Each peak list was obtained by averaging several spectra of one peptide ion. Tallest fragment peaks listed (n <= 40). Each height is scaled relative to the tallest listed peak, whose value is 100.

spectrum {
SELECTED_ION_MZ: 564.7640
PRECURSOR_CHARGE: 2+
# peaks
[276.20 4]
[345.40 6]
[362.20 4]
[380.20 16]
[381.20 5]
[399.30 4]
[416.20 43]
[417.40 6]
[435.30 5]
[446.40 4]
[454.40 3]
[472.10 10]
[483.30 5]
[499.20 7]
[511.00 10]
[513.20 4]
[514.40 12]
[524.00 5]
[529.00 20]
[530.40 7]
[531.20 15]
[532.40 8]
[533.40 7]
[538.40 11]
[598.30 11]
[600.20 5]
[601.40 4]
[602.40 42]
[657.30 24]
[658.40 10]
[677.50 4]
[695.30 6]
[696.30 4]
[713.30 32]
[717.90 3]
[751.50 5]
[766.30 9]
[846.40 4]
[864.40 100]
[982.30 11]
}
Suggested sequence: TYDFADAPTK (prob. 99%)
Monoisotopic mass: 1127.5135 Da | Explained intensity: 69% | Bond coverage: 7 of 9 | Protein match: Biodegradative arginine decarboxylase (adiA, P28629) | Position in protein: 492-501 | Organism: Escherichia coli | Order not shown by the fragments: T1-Y2, P8-T9
Labelled peaks: y8 (864.40), y4 (416.20), y6 (602.40), b6 (713.30), b3 (380.20), y5 (531.20), y9^2 or y5-NH3 (514.40), b5 (598.30), b9 (982.30), b7-H2O (766.30), a4 (499.20), y4 M+1 (417.40), y3 (345.40), b6-H2O (695.30), b3 M+1 (381.20), b3-H2O (362.20), y4-NH3 (399.30), y8-H2O (846.40), y5-H2O (513.20), b6-H2O M+1 (696.30)

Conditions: Taxonomy: Escherichia coli. Which fragmentation method? CID. The fragment scans are low resolution (about ±0.5 m/z).